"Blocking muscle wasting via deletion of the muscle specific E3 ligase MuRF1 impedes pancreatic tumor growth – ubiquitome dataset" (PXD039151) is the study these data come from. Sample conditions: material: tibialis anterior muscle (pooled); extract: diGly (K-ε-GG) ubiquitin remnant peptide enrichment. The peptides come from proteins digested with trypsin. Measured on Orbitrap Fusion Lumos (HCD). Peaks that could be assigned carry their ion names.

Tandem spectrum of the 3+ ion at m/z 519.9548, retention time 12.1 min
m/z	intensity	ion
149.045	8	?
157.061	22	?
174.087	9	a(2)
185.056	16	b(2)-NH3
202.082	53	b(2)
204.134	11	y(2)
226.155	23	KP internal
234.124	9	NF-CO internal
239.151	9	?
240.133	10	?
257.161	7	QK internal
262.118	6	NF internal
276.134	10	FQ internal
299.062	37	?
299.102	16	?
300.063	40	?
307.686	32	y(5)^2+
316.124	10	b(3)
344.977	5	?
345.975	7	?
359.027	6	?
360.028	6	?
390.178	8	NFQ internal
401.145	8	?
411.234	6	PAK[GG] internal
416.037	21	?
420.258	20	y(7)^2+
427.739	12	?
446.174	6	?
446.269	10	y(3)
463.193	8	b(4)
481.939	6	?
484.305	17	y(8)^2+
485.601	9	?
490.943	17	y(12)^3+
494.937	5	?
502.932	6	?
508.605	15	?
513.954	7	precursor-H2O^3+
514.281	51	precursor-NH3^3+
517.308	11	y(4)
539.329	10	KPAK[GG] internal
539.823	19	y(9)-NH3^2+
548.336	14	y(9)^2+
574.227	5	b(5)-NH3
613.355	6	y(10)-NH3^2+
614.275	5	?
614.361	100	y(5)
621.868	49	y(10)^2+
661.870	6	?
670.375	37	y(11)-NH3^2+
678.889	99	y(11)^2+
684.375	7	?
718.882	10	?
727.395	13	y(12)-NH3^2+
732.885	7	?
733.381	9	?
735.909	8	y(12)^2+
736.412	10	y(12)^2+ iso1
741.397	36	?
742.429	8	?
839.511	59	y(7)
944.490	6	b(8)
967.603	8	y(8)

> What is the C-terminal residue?
It is lysine (K).

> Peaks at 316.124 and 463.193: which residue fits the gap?
The residue matching the gap of 147.069 is phenylalanine (F), residue mass 147.068.

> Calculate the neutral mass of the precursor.
M = (m/z − 1.00728) × 3 = 1556.843 Da.

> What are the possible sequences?
#1 SNNFQKPKPAK[GG]GK (confidence 98%)